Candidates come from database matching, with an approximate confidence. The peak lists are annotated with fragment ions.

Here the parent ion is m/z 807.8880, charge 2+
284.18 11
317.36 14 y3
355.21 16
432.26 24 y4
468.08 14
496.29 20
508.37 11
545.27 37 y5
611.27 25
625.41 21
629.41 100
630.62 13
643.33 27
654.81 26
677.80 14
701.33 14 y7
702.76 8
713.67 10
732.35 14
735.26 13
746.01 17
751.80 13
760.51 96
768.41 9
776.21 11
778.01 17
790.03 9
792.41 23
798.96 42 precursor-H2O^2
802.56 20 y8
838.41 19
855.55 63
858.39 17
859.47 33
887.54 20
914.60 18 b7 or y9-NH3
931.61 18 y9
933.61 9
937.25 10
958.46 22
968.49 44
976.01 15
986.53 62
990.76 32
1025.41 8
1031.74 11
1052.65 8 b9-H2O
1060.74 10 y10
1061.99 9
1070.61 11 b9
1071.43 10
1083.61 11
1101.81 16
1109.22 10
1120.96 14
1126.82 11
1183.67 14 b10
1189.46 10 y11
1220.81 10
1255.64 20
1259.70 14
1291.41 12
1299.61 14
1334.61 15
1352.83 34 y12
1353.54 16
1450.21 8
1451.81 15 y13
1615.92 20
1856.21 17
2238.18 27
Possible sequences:
1) YVYEEETGVLDGLK, 99%
Mods: none
Elemental formula: C73H111N15O26
Calculated mass: 1613.7825 Da
Precursor mass error: -13.0 ppm
Bonds covered: 10 of 13
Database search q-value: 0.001
Protein: Glutaconyl-CoA decarboxylase, subunit alpha (gcdA, A0A975BV09)
Organism: Desulfonema magnum
Residues whose order the peaks leave open: G8-V9, G12-K14

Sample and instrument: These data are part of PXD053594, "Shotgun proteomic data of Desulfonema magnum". The sample material stems from Desulfonema magnum str. Montpellier. Conditions of this sample: material: cells; medium: fumarate; extract: whole-cell lysate, in-solution tryptic digest (shotgun). The sample was digested using trypsin. Which instrument? Bruker Daltonics amaZon series. Fragment masses are of low resolution, good to about 0.5 m/z.